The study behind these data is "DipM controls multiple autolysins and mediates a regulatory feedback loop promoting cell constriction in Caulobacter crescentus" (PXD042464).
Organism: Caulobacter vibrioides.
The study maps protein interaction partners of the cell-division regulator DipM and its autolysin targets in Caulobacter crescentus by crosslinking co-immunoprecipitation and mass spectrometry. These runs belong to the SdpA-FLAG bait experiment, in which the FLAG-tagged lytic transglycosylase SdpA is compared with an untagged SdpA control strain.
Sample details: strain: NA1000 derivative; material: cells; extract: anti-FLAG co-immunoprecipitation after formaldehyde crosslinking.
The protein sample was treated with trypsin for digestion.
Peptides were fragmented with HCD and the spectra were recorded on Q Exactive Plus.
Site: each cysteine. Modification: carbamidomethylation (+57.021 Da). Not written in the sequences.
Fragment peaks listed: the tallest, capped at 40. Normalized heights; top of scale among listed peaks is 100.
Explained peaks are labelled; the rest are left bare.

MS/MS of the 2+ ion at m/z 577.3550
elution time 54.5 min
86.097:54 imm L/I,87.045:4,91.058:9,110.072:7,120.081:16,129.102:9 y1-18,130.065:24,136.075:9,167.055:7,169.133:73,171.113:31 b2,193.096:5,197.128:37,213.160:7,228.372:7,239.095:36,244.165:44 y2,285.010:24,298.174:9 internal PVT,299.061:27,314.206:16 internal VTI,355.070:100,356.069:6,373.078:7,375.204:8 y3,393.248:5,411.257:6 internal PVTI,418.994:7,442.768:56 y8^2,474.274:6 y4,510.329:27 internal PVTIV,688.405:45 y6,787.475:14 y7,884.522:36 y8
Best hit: LGVPVTIVMPK (confidence 99%)
Calculated monoisotopic mass: 1152.6941 Da; Backbone bonds with an ion: 7 of 10; From protein: L-threonine dehydratase catabolic TdcB (CCNA_03750, A0A0H3CE74); Precursor neutral mass: 1152.695 Da